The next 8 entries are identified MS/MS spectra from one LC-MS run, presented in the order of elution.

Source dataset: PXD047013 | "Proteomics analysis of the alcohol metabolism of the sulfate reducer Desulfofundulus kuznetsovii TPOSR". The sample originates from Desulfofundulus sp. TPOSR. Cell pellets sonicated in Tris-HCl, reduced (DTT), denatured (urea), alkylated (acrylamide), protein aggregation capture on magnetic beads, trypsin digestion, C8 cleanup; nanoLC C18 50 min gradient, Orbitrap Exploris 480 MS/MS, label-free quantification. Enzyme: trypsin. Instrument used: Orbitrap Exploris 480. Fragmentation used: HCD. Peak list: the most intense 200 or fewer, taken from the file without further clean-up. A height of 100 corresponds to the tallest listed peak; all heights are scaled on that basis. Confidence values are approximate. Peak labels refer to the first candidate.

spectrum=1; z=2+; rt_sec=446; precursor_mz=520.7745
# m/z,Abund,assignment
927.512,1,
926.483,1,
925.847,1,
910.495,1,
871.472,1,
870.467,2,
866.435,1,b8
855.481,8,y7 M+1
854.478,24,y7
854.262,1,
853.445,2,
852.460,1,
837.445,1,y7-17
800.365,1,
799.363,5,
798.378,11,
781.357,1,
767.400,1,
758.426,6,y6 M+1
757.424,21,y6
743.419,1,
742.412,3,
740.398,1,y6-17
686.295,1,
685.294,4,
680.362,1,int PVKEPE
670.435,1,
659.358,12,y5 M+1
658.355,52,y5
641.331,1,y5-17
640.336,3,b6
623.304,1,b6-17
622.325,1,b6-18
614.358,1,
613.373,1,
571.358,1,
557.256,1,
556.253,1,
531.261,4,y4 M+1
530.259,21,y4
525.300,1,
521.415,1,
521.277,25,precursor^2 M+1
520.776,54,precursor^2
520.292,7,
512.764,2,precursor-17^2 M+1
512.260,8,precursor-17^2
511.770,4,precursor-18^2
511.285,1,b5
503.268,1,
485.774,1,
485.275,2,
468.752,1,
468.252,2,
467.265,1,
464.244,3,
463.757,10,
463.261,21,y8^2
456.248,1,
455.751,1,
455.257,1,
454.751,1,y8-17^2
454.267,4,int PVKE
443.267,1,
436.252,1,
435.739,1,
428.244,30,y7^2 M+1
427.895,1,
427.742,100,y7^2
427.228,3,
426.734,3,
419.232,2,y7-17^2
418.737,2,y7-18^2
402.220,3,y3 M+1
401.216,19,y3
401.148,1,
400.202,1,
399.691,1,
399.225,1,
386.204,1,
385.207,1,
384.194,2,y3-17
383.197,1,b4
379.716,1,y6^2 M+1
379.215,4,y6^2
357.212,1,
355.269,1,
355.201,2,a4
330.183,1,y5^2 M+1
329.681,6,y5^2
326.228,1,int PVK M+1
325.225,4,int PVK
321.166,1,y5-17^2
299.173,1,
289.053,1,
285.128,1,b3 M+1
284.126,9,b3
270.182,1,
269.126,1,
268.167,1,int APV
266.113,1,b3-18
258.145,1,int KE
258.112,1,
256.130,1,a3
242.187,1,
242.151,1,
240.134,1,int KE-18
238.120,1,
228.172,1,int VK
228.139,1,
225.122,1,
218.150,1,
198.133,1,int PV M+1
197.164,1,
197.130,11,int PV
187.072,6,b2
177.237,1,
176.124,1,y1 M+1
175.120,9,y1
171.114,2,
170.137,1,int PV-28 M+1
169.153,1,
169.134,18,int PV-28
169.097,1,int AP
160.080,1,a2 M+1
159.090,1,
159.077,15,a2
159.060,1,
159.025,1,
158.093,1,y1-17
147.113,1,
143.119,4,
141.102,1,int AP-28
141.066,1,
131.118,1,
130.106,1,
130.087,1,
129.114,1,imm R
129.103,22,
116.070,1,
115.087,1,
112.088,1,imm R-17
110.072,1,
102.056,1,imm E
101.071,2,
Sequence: DAPVKEPER (confidence 0.99)
Modifications: none
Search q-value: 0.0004
Protein: Aldehyde:ferredoxin oxidoreductase (SAMN02745219_01163, A0A1M6EA57)
Residues: 211-219

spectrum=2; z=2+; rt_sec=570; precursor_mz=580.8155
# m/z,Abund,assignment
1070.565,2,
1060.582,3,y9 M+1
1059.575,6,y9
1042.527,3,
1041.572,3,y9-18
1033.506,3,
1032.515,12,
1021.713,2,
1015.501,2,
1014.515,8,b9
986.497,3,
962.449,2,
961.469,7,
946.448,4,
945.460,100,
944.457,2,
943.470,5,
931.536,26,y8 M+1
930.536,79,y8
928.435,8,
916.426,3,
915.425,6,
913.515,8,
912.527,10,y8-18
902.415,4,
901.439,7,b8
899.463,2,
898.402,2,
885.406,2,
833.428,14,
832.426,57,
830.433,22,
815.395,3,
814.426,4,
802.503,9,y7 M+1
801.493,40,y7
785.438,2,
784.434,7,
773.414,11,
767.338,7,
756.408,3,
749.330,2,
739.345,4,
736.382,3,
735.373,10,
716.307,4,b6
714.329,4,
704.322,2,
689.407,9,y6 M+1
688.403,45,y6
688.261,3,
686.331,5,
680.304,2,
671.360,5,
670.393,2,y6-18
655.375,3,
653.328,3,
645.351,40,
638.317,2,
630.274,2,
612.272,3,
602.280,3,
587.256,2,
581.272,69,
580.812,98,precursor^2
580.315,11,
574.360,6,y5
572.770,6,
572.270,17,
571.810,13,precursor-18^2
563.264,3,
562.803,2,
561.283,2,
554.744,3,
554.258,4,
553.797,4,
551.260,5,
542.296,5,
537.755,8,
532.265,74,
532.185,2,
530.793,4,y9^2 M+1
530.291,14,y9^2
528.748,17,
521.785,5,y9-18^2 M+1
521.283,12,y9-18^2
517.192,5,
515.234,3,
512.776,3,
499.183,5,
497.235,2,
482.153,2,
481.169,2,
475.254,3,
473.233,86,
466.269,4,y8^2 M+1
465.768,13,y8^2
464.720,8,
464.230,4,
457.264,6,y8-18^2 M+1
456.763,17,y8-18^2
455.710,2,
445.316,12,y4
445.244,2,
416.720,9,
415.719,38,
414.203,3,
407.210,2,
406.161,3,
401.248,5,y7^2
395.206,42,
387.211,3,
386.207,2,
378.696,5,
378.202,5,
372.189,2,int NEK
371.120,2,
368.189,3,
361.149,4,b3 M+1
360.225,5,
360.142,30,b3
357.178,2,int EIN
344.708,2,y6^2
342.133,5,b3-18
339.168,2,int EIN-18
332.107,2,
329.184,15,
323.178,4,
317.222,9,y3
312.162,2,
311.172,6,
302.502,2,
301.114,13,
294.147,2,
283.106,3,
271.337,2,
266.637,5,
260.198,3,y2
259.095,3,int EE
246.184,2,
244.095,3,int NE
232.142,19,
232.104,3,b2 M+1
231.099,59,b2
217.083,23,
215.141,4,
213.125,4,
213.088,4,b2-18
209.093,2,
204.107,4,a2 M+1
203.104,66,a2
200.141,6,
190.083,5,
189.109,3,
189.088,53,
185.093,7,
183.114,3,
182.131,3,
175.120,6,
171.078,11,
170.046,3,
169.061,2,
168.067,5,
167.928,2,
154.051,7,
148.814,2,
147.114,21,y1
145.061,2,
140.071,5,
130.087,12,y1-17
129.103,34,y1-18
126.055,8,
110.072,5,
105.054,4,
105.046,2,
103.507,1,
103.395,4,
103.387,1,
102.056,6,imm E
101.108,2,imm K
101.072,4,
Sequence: TEEINEKGIK (confidence 0.99)
Modifications: none
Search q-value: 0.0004
Protein: sulfate adenylyltransferase (SAMN02745219_03055, A0A1M6L4S9)
Residues: 86-95

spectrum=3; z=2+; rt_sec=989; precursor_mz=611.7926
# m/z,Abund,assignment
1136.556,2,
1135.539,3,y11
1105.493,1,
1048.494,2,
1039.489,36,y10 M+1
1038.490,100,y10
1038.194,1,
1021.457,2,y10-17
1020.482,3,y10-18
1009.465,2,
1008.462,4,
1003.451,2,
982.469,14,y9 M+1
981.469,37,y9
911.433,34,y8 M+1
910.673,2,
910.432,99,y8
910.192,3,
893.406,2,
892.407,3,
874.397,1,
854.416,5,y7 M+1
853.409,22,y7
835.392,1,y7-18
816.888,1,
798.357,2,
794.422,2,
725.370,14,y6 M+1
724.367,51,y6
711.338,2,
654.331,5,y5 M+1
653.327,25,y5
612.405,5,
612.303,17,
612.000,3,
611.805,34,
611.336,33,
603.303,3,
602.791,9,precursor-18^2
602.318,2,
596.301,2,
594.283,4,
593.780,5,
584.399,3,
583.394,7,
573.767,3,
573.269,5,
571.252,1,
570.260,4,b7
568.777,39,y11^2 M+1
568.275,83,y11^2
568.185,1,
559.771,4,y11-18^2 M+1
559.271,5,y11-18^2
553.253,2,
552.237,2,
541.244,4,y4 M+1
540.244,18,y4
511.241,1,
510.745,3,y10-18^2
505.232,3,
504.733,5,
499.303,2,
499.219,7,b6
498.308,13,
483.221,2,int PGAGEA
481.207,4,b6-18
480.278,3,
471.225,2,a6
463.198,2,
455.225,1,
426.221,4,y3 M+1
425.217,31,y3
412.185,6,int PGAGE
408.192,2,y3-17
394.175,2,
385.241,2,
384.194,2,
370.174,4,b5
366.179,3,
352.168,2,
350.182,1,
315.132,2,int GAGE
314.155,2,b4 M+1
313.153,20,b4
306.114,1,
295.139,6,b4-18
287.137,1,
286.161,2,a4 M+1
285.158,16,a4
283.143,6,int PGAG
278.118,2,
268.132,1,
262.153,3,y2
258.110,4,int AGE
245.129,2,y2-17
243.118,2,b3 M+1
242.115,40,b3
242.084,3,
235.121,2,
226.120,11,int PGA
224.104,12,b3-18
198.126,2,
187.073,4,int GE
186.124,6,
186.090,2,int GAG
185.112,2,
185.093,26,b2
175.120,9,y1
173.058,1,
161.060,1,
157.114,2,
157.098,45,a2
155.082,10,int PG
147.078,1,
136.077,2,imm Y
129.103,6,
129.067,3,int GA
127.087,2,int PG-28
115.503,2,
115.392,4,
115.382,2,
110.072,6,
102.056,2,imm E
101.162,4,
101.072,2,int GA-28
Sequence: SPGAGEALDYSR (confidence 0.99)
Modifications: none
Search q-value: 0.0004
Protein: 5-methylthioadenosine/S-adenosylhomocysteine deaminase (mtaD, A0A1M6EJ89)
Residues: 153-164

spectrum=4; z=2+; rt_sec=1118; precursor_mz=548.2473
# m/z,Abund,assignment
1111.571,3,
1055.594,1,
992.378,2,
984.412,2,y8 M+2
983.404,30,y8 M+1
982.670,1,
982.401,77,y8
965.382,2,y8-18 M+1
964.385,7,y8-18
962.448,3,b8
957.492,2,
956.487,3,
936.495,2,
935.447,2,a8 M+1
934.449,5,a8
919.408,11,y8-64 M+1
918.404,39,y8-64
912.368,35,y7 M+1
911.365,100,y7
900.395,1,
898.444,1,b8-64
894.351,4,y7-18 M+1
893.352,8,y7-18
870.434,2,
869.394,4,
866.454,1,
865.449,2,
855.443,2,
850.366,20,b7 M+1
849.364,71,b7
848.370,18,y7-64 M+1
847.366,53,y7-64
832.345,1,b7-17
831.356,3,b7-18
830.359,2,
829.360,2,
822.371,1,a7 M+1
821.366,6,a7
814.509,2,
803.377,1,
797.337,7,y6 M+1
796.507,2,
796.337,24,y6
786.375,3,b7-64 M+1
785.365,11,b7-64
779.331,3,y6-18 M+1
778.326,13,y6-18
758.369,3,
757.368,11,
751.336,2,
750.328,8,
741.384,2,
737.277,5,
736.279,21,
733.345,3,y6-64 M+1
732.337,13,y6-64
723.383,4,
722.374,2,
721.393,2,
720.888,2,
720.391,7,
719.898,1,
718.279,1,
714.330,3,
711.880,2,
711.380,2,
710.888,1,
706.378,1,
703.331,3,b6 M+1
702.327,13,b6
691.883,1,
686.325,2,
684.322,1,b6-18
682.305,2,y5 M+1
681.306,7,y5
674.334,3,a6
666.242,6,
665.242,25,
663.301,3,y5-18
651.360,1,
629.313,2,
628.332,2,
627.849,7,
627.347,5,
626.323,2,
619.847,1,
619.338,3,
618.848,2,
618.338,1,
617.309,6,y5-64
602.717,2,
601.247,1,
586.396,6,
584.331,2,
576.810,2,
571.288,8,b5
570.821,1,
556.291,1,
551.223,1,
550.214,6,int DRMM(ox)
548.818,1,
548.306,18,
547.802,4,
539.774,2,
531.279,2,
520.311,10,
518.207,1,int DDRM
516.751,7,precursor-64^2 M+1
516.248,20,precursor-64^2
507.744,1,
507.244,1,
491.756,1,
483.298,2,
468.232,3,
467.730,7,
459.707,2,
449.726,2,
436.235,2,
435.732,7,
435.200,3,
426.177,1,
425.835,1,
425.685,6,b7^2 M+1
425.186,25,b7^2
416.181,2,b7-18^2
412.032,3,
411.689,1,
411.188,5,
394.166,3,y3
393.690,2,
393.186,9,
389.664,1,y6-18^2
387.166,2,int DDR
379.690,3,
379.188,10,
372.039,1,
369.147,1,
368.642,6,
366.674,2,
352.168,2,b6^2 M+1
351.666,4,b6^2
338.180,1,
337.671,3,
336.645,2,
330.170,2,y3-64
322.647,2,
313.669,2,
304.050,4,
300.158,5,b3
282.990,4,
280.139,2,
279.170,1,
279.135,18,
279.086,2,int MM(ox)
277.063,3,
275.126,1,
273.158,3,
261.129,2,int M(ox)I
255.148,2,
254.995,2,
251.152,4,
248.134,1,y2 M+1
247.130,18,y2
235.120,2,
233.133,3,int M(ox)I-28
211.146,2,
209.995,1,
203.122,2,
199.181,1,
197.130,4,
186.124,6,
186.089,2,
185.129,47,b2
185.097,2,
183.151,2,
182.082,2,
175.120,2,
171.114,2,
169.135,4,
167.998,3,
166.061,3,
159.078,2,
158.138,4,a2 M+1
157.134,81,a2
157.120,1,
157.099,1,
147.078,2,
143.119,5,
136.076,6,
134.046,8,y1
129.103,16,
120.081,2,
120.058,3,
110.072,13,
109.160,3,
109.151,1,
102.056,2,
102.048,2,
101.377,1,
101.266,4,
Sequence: LADDRMM(ox)ID (confidence 0.99)
Modifications: oxidation on M7
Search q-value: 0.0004

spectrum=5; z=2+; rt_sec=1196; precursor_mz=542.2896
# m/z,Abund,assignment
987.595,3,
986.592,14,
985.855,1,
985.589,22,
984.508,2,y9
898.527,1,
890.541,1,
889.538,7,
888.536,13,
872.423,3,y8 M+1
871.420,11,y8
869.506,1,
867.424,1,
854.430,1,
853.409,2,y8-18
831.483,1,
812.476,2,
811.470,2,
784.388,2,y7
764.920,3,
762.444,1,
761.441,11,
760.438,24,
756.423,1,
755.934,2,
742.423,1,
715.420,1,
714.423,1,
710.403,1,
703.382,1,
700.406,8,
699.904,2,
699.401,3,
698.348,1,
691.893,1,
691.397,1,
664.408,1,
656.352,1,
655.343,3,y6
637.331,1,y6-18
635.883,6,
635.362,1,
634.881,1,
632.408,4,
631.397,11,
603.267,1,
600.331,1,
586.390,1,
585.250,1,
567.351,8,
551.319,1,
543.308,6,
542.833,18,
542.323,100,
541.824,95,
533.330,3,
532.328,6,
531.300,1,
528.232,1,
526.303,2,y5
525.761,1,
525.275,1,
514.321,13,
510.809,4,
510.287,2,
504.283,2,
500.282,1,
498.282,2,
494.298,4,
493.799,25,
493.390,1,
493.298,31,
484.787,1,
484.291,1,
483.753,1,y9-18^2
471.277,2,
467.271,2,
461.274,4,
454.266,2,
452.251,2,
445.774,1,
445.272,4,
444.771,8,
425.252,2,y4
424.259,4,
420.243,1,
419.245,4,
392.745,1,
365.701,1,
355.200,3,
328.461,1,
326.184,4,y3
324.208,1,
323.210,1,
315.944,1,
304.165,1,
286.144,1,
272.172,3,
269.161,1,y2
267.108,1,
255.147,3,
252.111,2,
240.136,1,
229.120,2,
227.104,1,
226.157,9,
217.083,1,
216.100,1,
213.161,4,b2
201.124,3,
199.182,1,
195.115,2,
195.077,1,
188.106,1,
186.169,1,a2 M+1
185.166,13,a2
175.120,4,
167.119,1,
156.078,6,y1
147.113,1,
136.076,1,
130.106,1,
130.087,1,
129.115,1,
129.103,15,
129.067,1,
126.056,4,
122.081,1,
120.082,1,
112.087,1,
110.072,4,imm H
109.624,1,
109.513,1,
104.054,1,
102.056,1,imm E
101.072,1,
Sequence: VLSEETVGIH (confidence 0.99)
Modifications: none
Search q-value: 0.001

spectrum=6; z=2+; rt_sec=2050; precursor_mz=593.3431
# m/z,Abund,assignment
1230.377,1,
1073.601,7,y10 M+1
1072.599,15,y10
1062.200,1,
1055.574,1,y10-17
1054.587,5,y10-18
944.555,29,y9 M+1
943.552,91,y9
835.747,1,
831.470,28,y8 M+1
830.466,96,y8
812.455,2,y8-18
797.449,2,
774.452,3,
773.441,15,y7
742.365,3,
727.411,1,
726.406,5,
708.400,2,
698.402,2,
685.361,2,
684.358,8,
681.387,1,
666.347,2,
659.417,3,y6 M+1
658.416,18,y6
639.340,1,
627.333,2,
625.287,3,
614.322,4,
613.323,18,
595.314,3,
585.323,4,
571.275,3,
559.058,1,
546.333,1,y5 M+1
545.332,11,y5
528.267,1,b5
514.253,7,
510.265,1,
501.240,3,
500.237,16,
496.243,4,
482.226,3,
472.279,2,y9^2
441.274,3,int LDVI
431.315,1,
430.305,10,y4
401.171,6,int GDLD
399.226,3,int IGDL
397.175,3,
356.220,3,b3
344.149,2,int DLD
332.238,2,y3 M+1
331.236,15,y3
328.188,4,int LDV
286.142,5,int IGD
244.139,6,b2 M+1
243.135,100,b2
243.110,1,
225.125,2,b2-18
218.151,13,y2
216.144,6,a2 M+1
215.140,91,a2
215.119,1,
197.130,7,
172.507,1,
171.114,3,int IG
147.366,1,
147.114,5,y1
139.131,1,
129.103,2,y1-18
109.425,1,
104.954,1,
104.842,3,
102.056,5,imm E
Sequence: LEIGDLDVIAK (confidence 0.99)
Modifications: none
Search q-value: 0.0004
Protein: Aldehyde:ferredoxin oxidoreductase (SAMN02745219_01163, A0A1M6EA57)
Residues: 330-340

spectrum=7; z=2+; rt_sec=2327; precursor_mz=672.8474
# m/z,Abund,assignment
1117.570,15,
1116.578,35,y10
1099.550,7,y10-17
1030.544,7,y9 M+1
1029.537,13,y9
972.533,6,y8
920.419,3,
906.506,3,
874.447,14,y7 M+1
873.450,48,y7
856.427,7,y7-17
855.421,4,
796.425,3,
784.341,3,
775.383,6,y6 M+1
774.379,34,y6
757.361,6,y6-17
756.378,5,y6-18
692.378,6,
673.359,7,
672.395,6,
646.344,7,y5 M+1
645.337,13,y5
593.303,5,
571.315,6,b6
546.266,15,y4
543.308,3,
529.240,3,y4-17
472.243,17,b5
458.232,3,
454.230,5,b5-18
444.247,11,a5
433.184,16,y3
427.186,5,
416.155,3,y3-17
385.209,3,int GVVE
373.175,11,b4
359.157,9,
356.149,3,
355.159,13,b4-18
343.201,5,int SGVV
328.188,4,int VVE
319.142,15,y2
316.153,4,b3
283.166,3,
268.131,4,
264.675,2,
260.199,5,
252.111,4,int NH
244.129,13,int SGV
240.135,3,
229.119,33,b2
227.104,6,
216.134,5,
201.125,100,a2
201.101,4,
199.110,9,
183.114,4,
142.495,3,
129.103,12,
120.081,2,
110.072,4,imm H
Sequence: DISGVVEVINHY (confidence 0.99)
Modifications: none
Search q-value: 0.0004
Protein: DUF4350 domain-containing protein (SAMN02745219_00205, A0A1M6AN28)
Residues: 137-148

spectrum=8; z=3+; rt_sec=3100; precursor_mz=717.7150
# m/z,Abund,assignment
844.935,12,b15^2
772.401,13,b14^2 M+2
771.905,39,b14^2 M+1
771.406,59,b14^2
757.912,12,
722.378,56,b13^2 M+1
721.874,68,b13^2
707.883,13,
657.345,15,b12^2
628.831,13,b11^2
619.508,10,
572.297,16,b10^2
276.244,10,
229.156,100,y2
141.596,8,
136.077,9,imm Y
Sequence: IIDAHVLEHDLGEVFYAPL (confidence 0.90)
Modifications: none
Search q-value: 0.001
Protein: Endonuclease, Uma2 family (Restriction endonuclease fold) (SAMN02745219_00578, A0A1M6C341)
Residues: 55-73